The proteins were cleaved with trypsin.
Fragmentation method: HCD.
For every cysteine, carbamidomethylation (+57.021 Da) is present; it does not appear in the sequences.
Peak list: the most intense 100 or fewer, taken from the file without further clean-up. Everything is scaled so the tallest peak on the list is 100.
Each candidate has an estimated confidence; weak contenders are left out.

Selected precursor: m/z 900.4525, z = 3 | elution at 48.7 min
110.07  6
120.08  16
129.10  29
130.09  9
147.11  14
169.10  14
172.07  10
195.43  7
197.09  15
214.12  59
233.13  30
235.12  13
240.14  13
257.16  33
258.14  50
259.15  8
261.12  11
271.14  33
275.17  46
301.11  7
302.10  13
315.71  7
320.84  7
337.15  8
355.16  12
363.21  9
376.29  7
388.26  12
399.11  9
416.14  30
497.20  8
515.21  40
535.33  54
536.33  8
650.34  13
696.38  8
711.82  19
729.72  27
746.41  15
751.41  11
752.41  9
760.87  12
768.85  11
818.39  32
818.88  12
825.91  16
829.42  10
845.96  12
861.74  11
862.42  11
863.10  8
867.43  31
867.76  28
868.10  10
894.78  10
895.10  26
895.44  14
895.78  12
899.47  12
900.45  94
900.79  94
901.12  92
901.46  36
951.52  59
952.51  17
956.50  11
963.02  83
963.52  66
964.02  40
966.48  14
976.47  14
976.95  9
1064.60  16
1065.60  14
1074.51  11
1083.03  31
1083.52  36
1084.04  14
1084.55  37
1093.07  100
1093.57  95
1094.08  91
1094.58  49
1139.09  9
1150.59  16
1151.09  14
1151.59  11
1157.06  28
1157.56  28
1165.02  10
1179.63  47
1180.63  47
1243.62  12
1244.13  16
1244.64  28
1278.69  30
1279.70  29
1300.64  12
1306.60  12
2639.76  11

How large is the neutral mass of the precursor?
Evaluating 3 × (m/z − 1.00728) gives 2698.336 Da.

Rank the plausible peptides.
VNGEDPYPHKFHVDISLTDFIQK
How sure: 99%
Other possibilities: nothing close

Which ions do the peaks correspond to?
y1 at 147.11, y2 at 275.17, y3 at 388.26, y4 at 535.33, y5 at 650.34, y6 at 751.41, y8 at 951.52, y9 at 1064.60, y10 at 1179.63, y11 at 1278.69, y14 2+ at 845.96, y16 2+ at 963.02, y18 2+ at 1093.07, y19 2+ at 1150.59, y21 2+ at 1243.62, y21 3+ at 829.42, y22 2+ at 1300.64, y22 3+ at 867.43, b2 at 214.12, b3 at 271.14, b5 at 515.21, b13 2+ at 760.87, b14 2+ at 818.39, b19 2+ at 1083.03, y1-H2O at 129.10, y1-NH3 at 130.09, y2-H2O at 257.16, y2-NH3 at 258.14, y18-NH3 2+ at 1084.55, b2-NH3 at 197.09, b5-H2O at 497.20, b17-NH3 2+ at 966.48, b19-NH3 2+ at 1074.51, p-NH3 3+ at 894.78, p 3+ at 900.45, int(NG) at 172.07, int(PY-CO) at 233.13, int(PH) at 235.12, int(PY) at 261.12, int(NGE) at 301.11, int(GED) at 302.10, int(PHK) at 363.21, int(NGED) at 416.14, int(PHKFHV) at 746.41, imm(H) at 110.07, imm(F) at 120.08, y2-NH3 isotope at 259.15, y4 isotope at 536.33, y6 isotope at 752.41, y22 3+ isotope at 867.76, y22 3+ 2nd isotope at 868.10, p 3+ isotope at 900.79, p 3+ 2nd isotope at 901.12, p 3+ 3rd isotope at 901.46, y16 2+ isotope at 963.52, y16 2+ 2nd isotope at 964.02, y9 isotope at 1065.60, b19 2+ isotope at 1083.52, y18 2+ isotope at 1093.57, y18 2+ 2nd isotope at 1094.08, y18 2+ 3rd isotope at 1094.58, y19 2+ isotope at 1151.09, y19 2+ 2nd isotope at 1151.59, y10 isotope at 1180.63, y21 2+ isotope at 1244.13, y21 2+ 2nd isotope at 1244.64, y11 isotope at 1279.70